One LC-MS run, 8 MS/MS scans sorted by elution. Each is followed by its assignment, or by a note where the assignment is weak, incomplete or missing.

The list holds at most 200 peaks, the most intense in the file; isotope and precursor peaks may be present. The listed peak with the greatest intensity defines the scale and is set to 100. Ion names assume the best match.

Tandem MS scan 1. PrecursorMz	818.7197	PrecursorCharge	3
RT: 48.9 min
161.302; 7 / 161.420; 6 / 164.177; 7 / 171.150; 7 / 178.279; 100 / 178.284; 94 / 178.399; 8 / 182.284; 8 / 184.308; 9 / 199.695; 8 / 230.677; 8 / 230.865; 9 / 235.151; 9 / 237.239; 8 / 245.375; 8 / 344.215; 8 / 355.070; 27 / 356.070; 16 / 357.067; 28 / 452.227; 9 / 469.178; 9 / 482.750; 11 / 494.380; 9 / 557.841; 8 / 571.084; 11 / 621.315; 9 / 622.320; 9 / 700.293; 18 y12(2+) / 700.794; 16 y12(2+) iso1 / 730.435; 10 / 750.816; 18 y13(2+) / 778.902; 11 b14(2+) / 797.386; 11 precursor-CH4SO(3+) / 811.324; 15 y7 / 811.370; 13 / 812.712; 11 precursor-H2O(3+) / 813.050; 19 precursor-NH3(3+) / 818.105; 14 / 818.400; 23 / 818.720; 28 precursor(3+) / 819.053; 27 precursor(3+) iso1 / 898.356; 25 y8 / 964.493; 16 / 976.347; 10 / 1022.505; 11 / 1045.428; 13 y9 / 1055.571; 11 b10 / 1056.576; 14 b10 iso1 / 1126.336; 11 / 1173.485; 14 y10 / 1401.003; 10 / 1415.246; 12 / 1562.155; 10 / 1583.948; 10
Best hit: KVENGALLETPEQFSEM(ox)TSGDR
How sure: probable
Source protein: tRNA pseudouridine synthase B (truB, P32732); Taxon: Bacillus subtilis

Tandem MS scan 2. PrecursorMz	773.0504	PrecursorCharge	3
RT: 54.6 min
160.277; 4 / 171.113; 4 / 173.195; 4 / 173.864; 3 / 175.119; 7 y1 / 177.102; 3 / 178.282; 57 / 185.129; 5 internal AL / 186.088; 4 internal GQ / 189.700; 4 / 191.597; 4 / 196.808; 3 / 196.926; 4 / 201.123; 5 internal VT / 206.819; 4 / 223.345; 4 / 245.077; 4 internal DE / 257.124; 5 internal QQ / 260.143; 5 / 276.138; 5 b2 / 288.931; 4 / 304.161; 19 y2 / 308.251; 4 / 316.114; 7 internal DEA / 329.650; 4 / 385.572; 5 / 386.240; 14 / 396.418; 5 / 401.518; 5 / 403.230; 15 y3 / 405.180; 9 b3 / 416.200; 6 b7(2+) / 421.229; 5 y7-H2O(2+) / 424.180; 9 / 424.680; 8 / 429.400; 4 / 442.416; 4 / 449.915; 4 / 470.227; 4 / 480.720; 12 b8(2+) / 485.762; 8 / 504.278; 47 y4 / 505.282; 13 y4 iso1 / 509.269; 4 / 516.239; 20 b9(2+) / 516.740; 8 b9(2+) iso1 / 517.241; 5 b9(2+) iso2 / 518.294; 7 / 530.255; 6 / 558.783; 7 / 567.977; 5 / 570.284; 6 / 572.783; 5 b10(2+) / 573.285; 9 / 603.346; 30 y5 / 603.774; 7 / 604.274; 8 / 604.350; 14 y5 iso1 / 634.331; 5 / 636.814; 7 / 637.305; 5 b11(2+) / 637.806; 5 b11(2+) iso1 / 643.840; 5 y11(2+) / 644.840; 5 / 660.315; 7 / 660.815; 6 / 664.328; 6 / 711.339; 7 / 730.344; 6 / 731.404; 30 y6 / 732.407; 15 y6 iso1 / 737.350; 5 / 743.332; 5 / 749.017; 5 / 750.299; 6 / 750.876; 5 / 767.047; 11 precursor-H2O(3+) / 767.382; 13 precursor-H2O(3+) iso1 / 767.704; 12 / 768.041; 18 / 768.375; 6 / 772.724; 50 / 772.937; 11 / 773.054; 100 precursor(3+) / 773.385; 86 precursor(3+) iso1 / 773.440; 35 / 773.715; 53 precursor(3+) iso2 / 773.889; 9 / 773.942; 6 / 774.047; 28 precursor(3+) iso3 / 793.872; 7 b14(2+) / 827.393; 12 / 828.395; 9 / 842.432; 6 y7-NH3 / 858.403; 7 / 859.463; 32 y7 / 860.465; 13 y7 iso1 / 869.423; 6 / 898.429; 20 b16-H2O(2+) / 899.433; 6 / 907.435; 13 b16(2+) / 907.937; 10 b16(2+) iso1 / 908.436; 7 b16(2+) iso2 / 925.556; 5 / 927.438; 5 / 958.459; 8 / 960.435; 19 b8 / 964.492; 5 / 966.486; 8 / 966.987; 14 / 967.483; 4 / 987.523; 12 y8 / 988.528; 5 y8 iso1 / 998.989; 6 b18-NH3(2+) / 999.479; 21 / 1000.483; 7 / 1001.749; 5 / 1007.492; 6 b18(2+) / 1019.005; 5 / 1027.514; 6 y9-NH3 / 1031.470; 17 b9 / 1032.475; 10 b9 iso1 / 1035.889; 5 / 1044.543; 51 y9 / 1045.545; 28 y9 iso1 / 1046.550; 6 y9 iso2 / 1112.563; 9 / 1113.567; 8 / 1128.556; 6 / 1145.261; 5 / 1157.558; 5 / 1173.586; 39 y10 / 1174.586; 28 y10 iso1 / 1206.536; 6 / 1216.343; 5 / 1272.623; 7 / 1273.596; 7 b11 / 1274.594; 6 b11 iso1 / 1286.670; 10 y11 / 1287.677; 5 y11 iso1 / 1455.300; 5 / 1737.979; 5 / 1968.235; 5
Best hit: M(ox)KEPTLDEALEGQQQVTVER
How sure: confident
Source protein: DEAD-box ATP-dependent RNA helicase CshA (cshA, P96614); Taxon: Bacillus subtilis

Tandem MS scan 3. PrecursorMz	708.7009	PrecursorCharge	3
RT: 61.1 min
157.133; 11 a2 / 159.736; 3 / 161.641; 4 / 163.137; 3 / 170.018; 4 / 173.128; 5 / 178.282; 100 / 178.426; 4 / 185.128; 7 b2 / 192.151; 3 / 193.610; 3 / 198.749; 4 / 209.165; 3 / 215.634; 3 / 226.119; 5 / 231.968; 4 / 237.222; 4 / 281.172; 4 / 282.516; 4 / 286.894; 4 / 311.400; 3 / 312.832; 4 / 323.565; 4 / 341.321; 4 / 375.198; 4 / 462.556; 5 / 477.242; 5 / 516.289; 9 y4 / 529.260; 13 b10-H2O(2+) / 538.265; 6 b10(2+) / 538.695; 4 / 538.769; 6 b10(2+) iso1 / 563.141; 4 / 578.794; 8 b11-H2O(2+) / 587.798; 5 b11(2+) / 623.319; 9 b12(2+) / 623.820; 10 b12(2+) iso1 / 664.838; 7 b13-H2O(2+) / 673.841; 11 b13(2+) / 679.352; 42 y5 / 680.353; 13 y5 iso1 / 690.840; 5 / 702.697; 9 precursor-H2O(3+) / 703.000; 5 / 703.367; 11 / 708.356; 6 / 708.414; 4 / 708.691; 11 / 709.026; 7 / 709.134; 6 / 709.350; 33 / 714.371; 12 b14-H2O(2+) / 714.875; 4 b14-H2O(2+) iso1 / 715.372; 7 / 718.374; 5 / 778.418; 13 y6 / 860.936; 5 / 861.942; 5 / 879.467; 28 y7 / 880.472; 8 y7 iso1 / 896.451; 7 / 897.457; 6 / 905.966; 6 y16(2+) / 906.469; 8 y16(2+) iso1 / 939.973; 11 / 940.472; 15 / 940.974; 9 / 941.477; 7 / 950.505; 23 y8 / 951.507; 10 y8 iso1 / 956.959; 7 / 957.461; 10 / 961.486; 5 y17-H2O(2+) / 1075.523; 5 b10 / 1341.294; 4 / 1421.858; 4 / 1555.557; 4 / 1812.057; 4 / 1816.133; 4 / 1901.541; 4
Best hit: ALEGKFPNMSVATVYNNLR
How sure: probable
Source protein: Peroxide operon regulator (perR, P71086); Taxon: Bacillus subtilis

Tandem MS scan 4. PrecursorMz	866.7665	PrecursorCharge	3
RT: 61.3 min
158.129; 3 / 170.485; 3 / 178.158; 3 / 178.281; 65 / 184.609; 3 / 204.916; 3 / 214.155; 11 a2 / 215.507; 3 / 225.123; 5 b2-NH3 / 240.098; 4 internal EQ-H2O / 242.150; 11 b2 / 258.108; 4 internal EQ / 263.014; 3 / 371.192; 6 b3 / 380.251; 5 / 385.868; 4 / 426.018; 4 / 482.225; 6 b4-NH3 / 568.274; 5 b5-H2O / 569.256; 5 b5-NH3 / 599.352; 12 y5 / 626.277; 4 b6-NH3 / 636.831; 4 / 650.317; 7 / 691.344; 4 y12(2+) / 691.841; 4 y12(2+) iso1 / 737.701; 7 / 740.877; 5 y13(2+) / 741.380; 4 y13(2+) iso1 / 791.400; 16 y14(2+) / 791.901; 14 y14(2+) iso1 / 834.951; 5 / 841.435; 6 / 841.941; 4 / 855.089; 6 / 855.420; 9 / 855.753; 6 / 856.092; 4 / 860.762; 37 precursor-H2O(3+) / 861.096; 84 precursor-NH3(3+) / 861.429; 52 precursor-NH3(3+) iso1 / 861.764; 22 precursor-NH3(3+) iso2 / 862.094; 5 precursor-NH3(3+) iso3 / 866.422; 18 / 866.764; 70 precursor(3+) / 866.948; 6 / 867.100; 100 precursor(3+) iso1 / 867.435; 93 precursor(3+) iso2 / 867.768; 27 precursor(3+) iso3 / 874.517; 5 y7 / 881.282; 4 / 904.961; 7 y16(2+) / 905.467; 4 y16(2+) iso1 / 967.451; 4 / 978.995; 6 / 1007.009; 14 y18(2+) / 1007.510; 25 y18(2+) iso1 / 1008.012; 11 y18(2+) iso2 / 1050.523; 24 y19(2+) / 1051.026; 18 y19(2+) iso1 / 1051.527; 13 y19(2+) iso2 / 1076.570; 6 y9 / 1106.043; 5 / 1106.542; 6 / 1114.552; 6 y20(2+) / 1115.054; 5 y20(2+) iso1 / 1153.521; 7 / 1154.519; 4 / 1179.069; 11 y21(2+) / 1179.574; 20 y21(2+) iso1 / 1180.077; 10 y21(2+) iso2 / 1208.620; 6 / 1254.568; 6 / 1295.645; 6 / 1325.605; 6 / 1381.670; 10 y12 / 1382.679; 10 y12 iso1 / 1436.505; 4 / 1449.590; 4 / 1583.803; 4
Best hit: QLEQSGFQVTVSSMSDFKPNQLK
How sure: confident
Source protein: Sulfite reductase [NADPH] flavoprotein alpha-component (cysJ, O32214); Taxon: Bacillus subtilis

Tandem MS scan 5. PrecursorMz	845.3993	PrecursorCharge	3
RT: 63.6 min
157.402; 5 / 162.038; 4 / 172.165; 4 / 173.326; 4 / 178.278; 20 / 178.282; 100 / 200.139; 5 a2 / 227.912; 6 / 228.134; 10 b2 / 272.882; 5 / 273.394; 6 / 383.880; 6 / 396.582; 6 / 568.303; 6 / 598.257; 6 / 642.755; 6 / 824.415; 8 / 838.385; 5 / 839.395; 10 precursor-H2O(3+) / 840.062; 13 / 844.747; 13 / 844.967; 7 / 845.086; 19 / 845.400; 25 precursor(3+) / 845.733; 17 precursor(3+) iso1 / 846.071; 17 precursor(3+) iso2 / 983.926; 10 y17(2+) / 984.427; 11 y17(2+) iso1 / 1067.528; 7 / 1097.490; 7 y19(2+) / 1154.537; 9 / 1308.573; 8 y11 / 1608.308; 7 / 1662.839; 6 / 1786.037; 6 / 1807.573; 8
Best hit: INLNISSEAHFAEC[+71.0371]EAETTVER
How sure: possible

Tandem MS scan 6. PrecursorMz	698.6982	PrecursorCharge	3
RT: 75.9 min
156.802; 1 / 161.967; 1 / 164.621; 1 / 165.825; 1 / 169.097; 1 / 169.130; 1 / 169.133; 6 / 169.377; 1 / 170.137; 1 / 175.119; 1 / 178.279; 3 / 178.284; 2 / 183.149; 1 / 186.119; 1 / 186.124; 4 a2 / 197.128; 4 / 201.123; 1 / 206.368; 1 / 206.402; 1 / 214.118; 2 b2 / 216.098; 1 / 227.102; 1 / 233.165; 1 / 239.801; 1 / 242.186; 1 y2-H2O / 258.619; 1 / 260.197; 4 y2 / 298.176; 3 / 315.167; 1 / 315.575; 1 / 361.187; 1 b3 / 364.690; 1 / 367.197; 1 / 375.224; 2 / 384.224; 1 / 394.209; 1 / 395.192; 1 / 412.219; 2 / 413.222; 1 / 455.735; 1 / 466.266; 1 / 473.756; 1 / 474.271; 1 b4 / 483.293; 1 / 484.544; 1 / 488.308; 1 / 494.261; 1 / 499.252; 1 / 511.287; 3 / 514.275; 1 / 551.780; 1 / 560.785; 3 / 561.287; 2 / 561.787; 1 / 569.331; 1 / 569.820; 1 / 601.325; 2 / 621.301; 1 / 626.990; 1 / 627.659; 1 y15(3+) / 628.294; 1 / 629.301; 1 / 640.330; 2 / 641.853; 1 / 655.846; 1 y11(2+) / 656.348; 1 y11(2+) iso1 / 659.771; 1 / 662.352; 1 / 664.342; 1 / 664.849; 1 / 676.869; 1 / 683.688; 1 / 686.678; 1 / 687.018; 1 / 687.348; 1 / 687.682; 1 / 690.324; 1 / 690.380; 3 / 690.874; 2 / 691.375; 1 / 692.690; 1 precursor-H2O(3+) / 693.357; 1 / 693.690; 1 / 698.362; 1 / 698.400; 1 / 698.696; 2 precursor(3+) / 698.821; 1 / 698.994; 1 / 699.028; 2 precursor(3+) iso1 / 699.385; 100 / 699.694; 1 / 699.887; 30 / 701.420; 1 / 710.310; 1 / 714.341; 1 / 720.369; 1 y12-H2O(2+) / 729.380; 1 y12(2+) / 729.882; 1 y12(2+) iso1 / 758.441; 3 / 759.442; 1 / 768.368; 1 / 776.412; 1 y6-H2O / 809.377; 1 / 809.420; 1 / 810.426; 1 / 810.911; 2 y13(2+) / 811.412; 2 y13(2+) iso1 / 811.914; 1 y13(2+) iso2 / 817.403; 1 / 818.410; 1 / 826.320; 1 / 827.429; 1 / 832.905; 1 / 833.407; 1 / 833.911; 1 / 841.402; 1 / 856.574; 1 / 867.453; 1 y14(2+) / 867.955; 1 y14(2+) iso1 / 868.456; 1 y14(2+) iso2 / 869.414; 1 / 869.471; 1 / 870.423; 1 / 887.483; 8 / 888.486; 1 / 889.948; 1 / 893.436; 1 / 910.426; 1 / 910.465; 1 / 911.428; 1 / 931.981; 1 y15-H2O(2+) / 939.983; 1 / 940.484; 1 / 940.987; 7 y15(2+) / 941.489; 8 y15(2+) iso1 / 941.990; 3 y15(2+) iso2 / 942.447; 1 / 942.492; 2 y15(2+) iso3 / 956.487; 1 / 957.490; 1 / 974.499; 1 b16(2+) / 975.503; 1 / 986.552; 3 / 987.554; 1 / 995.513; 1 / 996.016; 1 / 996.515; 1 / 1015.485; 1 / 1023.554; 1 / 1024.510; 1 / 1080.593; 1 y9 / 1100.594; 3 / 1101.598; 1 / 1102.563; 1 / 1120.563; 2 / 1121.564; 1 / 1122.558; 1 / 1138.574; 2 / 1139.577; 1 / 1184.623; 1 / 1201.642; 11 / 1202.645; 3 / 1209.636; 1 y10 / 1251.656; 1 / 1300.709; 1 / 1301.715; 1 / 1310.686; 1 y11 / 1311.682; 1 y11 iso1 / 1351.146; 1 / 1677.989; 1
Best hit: NVFIYFTESAKEELYLK
How sure: confident
Source protein: Chemotaxis protein methyltransferase (cheR, P31105); Taxon: Bacillus subtilis

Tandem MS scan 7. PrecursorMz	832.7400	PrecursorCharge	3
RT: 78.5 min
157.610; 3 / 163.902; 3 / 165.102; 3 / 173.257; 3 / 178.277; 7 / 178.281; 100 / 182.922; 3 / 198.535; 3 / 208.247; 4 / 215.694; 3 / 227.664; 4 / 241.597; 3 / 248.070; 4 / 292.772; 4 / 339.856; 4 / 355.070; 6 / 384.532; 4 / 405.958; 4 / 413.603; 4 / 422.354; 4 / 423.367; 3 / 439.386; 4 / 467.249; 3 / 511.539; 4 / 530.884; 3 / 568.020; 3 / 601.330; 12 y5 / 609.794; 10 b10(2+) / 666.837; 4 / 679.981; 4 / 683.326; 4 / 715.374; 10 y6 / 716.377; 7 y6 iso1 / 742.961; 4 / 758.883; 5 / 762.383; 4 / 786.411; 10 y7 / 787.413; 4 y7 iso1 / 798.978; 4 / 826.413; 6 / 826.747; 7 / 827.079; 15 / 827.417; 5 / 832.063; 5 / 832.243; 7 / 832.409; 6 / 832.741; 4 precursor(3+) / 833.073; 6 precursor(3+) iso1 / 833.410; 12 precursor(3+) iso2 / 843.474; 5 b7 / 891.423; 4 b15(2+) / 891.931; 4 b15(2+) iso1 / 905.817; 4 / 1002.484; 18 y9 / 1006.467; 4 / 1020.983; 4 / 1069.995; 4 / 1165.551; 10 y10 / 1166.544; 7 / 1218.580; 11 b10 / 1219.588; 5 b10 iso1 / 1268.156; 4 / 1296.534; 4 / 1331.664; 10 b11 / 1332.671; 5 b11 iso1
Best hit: RIYAPELMEDLYSEANPLTDR
How sure: probable
Source protein: Transcriptional regulatory protein DesR (desR, O34723); Taxon: Bacillus subtilis

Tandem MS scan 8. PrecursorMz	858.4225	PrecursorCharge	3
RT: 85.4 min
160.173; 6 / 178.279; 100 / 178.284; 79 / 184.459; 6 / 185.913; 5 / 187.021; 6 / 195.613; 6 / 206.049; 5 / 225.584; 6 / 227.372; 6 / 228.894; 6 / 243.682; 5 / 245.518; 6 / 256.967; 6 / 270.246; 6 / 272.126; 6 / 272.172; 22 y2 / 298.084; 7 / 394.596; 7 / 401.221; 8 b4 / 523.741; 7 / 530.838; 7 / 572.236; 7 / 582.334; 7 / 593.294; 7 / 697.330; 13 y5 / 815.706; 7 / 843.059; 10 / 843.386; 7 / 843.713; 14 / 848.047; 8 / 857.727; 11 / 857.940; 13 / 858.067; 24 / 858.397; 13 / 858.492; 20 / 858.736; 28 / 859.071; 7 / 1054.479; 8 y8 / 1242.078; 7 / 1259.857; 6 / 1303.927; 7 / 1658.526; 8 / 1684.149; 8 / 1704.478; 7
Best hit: VAVMYAGQIVETGTVDEIFYDPR
How sure: possible

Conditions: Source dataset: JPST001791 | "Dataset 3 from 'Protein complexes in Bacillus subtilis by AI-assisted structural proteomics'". This sample is of Bacillus subtilis subsp. subtilis str. 168 origin. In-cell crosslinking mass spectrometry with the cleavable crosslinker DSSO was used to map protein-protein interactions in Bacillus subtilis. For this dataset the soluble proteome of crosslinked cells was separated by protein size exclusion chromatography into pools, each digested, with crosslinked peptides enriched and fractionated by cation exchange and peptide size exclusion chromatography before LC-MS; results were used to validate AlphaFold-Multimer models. Experimental condition: strain: 168; material: cells, soluble proteome; treatment: in-cell crosslinking with DSSO; extract: crosslinked peptides enriched by cation exchange and size exclusion chromatography. Enzymatic digestion was performed using trypsin. Instrument = Orbitrap Fusion Lumos.